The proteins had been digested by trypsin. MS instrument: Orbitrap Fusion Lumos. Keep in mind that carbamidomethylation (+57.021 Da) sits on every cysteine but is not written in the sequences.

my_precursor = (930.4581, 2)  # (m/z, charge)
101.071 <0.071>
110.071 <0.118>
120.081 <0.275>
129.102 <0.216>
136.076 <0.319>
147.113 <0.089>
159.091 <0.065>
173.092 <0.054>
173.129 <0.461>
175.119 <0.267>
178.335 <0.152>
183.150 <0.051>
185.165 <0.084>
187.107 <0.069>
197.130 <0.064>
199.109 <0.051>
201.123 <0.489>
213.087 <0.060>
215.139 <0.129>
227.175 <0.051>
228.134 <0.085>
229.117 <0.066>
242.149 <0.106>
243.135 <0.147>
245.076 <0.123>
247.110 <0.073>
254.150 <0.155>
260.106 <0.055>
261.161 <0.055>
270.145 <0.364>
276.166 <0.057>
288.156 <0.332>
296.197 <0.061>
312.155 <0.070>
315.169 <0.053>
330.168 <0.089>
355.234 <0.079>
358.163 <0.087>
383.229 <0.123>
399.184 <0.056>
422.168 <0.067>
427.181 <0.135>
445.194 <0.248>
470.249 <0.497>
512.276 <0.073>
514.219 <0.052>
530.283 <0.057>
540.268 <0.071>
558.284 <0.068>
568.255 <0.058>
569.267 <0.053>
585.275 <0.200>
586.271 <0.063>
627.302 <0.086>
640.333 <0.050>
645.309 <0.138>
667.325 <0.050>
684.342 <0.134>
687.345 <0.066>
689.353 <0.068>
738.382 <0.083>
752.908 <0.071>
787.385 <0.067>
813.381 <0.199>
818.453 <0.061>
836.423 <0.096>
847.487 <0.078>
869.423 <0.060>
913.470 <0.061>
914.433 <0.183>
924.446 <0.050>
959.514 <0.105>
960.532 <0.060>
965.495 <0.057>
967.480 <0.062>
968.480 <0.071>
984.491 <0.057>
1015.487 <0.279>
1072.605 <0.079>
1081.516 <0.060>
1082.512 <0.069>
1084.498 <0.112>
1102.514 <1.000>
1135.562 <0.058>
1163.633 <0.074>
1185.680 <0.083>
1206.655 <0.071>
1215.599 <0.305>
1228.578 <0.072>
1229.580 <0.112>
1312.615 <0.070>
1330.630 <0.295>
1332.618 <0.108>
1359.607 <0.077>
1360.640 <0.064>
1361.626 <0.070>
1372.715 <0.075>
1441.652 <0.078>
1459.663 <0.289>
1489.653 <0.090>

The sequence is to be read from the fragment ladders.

Precursor m/z 930.4581, charge 2+, neutral mass 1858.902 Da.

y ladder, read from the C-terminal end, beginning with water plus a proton (19.018):
y1 175.119: +156.101 = R
y2 276.166: +101.047 = T
y4 470.249: +194.083 = a gap (could be G + H, in either order)
y5 585.275: +115.026 = D
y6 684.342: +99.067 = V
y7 813.381: +129.039 = E
y8 914.433: +101.052 = T
y9 1015.487: +101.054 = T
y10 1102.514: +87.027 = S
y11 1215.599: +113.085 = L/I
y12 1330.630: +115.031 = D
y13 1459.663: +129.033 = E
Intact peptide (MH+) less the final y ion: 400.25 = residues left unassigned

Beginning at a proton (1.007), read the b ions from the N-terminus:
b2 201.123: +200.116 = a gap (could be L/I + S, or T + V, in either order)
b3 288.156: +87.033 = S
b5 530.283: +242.127 = a gap (could be E + L/I, or K + N, in either order)
b6 645.309: +115.026 = D

Between the cleavages of b 288.156 and y 1459.663, by the precursor mass: 113.10 = L/I

From these steps alone: [200.116 Da]SLEDLSTTEVD[194.083 Da]TR. L stands for leucine or isoleucine, which have the same mass.

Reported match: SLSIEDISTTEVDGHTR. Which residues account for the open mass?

200.116: SL, 200.116 by calculation
194.083: GH, 194.080 by calculation
Total: 1858.891 Da calculated, 1858.902 Da from the precursor.

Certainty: fairly confident, 90%
Peak identities: 175.119 [y1], 276.166 [y2], 470.249 [y4], 585.275 [y5], 684.342 [y6], 813.381 [y7], 914.433 [y8], 1015.487 [y9], 1102.514 [y10], 1215.599 [y11], 1330.630 [y12], 1459.663 [y13], 201.123 [b2], 288.156 [b3], 530.283 [b5], 645.309 [b6], 568.255 [y5-NH3], 667.325 [y6-NH3], 1084.498 [y10-H2O], 1312.615 [y12-H2O], 1441.652 [y13-H2O], 270.145 [b3-H2O], 383.229 [b4-H2O], 512.276 [b5-H2O], 627.302 [b6-H2O], 173.129 [a2], 215.139 [int(IE-CO)], 229.117 [int(DI)], 243.135 [int(IE)], 245.076 [int(ED)], 312.155 [int(SIE-H2O)], 330.168 [int(SIE)], 358.163 [int(IED)], 445.194 [int(SIED)], 110.071 [Imm-H]